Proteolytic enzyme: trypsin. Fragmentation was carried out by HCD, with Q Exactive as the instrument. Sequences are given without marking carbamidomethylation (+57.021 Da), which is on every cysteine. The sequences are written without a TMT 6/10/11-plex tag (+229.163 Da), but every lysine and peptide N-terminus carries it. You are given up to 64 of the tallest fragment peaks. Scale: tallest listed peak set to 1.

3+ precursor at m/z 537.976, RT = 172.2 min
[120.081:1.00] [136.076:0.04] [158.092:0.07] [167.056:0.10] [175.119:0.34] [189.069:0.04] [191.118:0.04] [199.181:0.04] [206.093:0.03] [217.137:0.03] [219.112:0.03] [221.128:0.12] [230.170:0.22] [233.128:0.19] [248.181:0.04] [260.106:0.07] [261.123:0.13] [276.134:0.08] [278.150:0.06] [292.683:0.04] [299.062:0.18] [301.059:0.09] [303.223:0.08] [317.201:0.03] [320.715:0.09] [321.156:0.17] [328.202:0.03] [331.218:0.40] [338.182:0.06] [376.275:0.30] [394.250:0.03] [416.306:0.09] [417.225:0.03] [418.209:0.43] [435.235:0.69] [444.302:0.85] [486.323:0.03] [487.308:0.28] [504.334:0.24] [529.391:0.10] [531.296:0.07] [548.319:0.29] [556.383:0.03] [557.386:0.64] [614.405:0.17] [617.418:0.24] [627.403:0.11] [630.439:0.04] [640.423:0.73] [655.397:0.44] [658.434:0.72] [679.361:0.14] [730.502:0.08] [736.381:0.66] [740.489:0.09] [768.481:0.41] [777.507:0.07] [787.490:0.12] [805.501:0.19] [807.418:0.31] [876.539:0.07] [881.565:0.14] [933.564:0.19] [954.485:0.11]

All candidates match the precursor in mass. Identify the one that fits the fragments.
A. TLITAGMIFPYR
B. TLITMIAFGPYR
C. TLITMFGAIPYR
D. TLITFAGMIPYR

(D)
Per candidate, the matched b and y ions number 8 for A, 8 for B, 9 for C and 15 for D.

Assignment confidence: secure
Annotated peaks:
120.081 imm F
136.076 imm Y
158.092 y(1)-NH3
175.119 y(1)
189.069 int. GM
191.118 int. FA-CO
219.112 int. FA
230.170 intact tag
233.128 int. PY-CO
260.106 int. AGM
261.123 int. PY
276.134 int. FAG
303.223 a(1)
321.156 y(2)-NH3
331.218 b(1)
338.182 y(2)
416.306 a(2)
417.225 y(3)-H2O
418.209 y(3)-NH3
435.235 y(3)
444.302 b(2)
529.391 a(3)
531.296 y(4)-NH3
548.319 y(4)
557.386 b(3)
630.439 a(4)
640.423 b(4)-H2O
658.434 b(4)
679.361 y(5)
736.381 y(6)
777.507 a(5)
787.490 b(5)-H2O
805.501 b(5)
807.418 y(7)
876.539 b(6)
933.564 b(7)
954.485 y(8)
Another precursor seems to contribute: SLGPALLLLQK [z=3] - y(1) 376.275, b(3) 487.308, y(2) 504.334, y(3) 617.418, b(5) 655.397, y(4) 730.502, b(6) 768.481, b(7) 881.565